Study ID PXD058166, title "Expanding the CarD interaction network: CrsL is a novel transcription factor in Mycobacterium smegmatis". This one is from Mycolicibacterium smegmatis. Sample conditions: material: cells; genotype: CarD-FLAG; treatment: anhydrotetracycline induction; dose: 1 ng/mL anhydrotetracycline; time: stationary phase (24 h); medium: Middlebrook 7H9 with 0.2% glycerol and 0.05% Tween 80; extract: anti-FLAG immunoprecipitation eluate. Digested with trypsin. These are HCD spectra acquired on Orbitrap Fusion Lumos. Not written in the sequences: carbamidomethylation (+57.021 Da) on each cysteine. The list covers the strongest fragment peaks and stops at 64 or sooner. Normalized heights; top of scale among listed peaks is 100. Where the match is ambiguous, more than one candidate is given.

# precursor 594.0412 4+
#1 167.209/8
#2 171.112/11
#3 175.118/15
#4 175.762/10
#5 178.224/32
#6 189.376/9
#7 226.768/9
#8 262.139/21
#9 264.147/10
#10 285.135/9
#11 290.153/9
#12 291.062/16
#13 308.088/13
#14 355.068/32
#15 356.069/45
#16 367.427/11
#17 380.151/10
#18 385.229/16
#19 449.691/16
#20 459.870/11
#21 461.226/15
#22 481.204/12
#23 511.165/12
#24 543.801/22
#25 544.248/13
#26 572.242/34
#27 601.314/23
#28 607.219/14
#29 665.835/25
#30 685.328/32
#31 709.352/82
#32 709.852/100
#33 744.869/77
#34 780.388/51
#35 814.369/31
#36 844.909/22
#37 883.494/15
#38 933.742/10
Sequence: FHSAELEAASEDNERNSVVIR - almost certain
Calculated mass: 2372.1357 Da; Explained intensity: 59%; Backbone bonds with an ion: 10 of 20; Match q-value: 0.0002; Protein match: Phosphatidylserine decarboxylase proenzyme (psd, A0QQS6); Organism: Mycolicibacterium smegmatis; Precursor neutral mass: 2372.136 Da; Residues whose order the peaks leave open: F1-H2, S3-E5, N13-I20
Peak identities: y1 (175.118), b2 (285.135), y9^2 (543.801), a5 (544.248), b5 (572.242), y10^2 (601.314), y11^2 (665.835), b6 (685.328), y12^2 (709.352), y12^2 isotope (709.852), y13^2 (744.869), y14^2 (780.388), b7 (814.369), y15^2 (844.909)